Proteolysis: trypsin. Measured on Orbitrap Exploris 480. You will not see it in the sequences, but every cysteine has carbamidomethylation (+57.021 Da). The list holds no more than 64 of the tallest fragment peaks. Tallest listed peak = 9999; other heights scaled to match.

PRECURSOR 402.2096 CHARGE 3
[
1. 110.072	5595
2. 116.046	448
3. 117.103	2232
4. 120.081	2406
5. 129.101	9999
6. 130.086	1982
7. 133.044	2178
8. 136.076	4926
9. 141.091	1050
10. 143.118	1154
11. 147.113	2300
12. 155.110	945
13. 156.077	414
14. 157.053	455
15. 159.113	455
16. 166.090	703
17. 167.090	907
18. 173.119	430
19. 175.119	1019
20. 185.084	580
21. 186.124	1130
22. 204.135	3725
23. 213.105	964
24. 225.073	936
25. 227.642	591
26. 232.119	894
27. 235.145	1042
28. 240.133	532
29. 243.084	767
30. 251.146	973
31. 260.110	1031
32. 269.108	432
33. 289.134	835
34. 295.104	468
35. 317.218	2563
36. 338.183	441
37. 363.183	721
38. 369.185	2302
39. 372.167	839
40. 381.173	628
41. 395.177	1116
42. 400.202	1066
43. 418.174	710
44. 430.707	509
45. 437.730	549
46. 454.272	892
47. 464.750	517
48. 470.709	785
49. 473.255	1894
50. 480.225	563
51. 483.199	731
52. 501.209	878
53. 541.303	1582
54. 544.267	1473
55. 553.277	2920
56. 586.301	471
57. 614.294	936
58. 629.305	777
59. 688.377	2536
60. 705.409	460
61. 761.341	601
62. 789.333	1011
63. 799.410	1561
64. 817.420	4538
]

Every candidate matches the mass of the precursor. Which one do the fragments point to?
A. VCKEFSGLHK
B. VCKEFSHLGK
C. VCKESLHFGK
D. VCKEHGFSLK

It's B: VCKEFSHLGK. Per candidate, the matched b and y ions number 9 for A, 12 for B, 7 for C and 6 for D.

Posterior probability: 99%
Fragment annotation: 129.101 [y1-H2O], 110.072 [imm H], 817.420 [y7], 204.135 [y2], 553.277 [y9 2+], 317.218 [y3], 688.377 [y6], 120.081 [imm F], 369.185 [y9 3+], 147.113 [y1], 133.044 [imm C(cam)], 130.086 [y1-NH3], 473.255 [y8 2+], 541.303 [y5], 799.410 [y7-H2O], 544.267 [y9-H2O 2+], 186.124 [y2-H2O], 260.110 [b2], 454.272 [y4], 501.209 [int(EFSH)], 372.167 [int(FSH)], 289.134 [int(CK)], 418.174 [int(CKE)], 227.642 [y4 2+], 464.750 [y8-NH3 2+], 159.113 [y3 2+], 338.183 [int(SHL)]